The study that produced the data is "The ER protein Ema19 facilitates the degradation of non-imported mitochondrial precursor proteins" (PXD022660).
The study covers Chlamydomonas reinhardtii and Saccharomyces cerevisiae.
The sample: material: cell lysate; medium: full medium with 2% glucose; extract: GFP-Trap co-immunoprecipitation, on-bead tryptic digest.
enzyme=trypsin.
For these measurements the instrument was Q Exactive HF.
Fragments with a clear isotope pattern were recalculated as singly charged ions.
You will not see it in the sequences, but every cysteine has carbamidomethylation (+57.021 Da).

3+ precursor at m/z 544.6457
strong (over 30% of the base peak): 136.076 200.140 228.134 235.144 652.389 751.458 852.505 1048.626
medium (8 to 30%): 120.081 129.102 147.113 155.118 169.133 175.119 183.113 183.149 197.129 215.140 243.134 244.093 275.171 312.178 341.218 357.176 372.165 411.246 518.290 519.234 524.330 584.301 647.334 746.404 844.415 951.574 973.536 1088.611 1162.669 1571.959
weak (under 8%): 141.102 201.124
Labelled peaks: 169.133 [int PV-CO], 175.119 [y1], 183.113 [int VT-H2O], 197.129 [int PV], 200.140 [a2], 201.124 [int VT], 215.140 [int LE-CO], 228.134 [b2], 243.134 [int LE], 244.093 [int EN], 312.178 [y2], 341.218 [b3], 357.176 [int LEN], 411.246 [y3], 524.330 [y4], 584.301 [b5], 652.389 [y5], 751.458 [y6], 852.505 [y7], 951.574 [y8], 1048.626 [y9], 1162.669 [y10]
Peptide: NLLENPVTVQLVHR
Confidence in the match: confident
Other contenders: none found
Formula: C72H122N22O21
Bonds covered: 12 of 13
Source protein: Heme A synthase COX15 (COX15, P40086)
Observed mass: 1630.915 Da